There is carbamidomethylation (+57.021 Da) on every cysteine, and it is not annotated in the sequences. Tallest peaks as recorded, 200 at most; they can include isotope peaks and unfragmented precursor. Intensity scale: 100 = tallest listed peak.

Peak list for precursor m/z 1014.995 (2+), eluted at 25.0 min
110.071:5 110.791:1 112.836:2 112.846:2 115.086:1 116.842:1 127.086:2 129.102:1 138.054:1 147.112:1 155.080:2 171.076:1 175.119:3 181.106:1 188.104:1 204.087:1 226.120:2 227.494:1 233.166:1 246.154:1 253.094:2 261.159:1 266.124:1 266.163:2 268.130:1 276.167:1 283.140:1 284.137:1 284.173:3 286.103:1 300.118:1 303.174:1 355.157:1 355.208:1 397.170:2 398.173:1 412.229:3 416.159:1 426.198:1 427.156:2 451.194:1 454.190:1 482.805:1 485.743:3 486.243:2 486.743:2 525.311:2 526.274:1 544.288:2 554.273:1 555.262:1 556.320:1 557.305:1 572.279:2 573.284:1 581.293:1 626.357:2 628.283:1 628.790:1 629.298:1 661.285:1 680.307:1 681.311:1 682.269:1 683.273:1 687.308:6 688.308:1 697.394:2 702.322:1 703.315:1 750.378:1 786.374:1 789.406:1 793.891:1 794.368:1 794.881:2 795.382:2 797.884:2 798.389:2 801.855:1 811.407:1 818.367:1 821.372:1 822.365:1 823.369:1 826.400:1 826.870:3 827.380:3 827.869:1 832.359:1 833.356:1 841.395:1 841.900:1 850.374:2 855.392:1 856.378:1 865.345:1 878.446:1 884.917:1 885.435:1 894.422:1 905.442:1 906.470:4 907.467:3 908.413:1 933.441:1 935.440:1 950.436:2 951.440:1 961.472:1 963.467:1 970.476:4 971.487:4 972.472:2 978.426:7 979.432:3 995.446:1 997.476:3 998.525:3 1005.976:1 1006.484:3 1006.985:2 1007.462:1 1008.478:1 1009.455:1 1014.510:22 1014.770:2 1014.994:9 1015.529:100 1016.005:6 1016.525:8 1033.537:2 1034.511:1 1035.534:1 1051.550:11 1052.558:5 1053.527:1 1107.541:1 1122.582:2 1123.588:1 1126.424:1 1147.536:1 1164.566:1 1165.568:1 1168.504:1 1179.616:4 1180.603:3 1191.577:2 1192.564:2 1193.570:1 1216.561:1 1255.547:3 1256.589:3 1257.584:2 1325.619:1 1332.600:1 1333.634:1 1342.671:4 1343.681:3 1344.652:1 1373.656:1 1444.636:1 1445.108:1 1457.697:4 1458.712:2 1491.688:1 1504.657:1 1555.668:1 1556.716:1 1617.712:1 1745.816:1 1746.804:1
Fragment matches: y1 = 147.112; y2 = 284.173; y3 = 355.208; y4 = 412.229; y5 = 525.311; y6 = 626.357; y7 = 697.394; y10 = 1051.550; y10²⁺ = 526.274; y11 = 1122.582; y12 = 1179.616; y13 = 1342.671; y14 = 1457.697; y15²⁺ = 797.884; y16²⁺ = 841.395; y17²⁺ = 884.917; b2 = 261.159; b5 = 572.279; b6 = 687.308; b7 = 850.374; b9 = 978.426; b12 = 1332.600; b13²⁺ = 702.322; b14 = 1504.657; b17 = 1745.816; y1-H2O = 129.102; y2-H2O = 266.163; y10-H2O = 1033.537; y10-NH3 = 1034.511; y12-H2O²⁺ = 581.293; y13-NH3 = 1325.619; b5-H2O = 554.273; b7-H2O = 832.359; b18-NH3²⁺ = 933.441; a2 = 233.166; a5 = 544.288; a9 = 950.436; prec-H2O²⁺ = 1005.976; prec-NH3²⁺ = 1006.484; prec²⁺ = 1014.994; internal HD = 253.094; internal GAH = 266.124; internal PQE = 355.157; internal APQE = 426.198; internal SSHD = 427.156; Imm-H = 110.071; b5 iso1 = 573.284; b6 iso1 = 688.308; y15²⁺ iso1 = 798.389; b7-H2O iso1 = 833.356; y16²⁺ iso1 = 841.900; a9 iso1 = 951.440; b9 iso1 = 979.432; prec-NH3²⁺ iso1 = 1006.985; y10 iso1 = 1052.558; y11 iso1 = 1123.588; y13 iso1 = 1343.681; y14 iso1 = 1458.712
Best match: LFSSHDYGAPQEATLGAHK - high
Mods: none | Calculated monoisotopic mass: 2027.9701 Da | Explained intensity: 31% | Cleavages seen: 15 of 18 | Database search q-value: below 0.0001 | From protein: Peptidyl-prolyl cis-trans isomerase FKBP10 (FKBP10, Q2HJ89) | Residues: 417-435 | Observed mass: 2027.975 Da | Stretches of unproven order: L1-F2, P10-E12

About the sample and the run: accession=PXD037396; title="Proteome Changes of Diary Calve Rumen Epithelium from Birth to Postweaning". The analysed material came from Bos taurus. Conditions of this sample: strain: Holstein; material: rumen epithelium. Digestion protease: trypsin. Fragmentation: HCD; instrument: Q Exactive HF.